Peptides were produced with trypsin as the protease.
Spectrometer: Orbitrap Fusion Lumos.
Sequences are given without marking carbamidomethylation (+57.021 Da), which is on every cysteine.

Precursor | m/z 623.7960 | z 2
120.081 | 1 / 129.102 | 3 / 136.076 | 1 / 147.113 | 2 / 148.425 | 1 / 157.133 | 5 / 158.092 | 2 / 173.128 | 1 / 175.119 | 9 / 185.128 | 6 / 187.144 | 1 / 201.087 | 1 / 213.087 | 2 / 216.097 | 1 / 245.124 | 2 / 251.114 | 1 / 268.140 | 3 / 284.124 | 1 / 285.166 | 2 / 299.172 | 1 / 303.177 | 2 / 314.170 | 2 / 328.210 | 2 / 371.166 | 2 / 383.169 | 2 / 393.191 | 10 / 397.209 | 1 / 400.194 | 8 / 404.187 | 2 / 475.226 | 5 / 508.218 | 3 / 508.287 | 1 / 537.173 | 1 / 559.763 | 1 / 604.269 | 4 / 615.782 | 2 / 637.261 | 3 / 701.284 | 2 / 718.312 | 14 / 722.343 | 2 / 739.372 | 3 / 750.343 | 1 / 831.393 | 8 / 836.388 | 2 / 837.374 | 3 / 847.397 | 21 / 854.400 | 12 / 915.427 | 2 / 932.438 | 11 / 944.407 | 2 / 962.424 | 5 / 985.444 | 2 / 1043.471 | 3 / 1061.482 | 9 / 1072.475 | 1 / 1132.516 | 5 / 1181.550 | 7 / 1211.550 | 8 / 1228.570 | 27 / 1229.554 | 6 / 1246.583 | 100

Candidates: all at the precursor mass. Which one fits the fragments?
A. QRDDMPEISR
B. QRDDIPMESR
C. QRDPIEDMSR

Answer: C
Compare the matched b and y ions: 8 for A, 8 for B and 14 for C.

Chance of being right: 0.99
What each peak is:
1246.58: prec
847.40: y7
854.40: b7
393.19: y3
175.12: y1
400.19: b3
962.42: y8
637.26: y5
837.37: b7-NH3
739.37: b6
268.14: b2-NH3
508.22: y4
836.39: b7-H2O
722.34: b6-NH3
158.09: y1-NH3
383.17: b3-NH3
285.17: b2
985.44: b8
245.12: y2-NH3
944.41: y8-H2O
1072.48: b9
750.34: y6
559.76: y9++